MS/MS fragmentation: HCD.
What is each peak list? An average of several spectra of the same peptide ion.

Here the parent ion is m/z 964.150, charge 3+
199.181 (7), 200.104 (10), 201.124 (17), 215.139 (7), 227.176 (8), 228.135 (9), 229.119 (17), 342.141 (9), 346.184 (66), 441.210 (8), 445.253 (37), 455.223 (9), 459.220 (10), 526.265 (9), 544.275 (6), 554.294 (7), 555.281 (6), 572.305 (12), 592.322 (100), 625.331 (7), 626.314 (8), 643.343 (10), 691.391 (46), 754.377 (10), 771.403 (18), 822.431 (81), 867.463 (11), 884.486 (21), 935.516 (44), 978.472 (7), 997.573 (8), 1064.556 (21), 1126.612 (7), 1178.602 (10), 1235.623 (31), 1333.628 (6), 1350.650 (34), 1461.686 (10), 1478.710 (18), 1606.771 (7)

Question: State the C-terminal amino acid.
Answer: Arginine, written R.

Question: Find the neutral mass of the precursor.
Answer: Using (m/z − 1.00728) × 3, the mass is 2889.428 Da.

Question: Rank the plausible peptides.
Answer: VSNSALAQILESAQQDGNEIMVFVGNR
Estimated confidence: confident, 99%

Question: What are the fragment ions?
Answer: int. IL-CO (199.181); int. AQ (200.104); int. IL (227.176); y3 (346.184); b5-H2O (441.210); y4 (445.253); b5 (459.220); b6-H2O (554.294); b6-NH3 (555.281); b6 (572.305); y5 (592.322); b7-H2O (625.331); b7-NH3 (626.314); b7 (643.343); y6 (691.391); b8-NH3 (754.377); b8 (771.403); y7 (822.431); b9-NH3 (867.463); b9 (884.486); y8 (935.516); b10 (997.573); y9 (1064.556); b11 (1126.612); y10 (1178.602); y11 (1235.623); y12-NH3 (1333.628); y12 (1350.650); y13-NH3 (1461.686); y13 (1478.710); y14 (1606.771)

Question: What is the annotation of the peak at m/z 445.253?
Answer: Peak at m/z 445.253, assigned y4: the last 4 residues (VGNR), charge 1+.

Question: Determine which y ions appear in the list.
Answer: y3, y4, y5, y6, y7, y8, y9, y10, y11, y12, y13 and y14.

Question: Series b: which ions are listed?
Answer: b5, b6, b7, b8, b9, b10 and b11.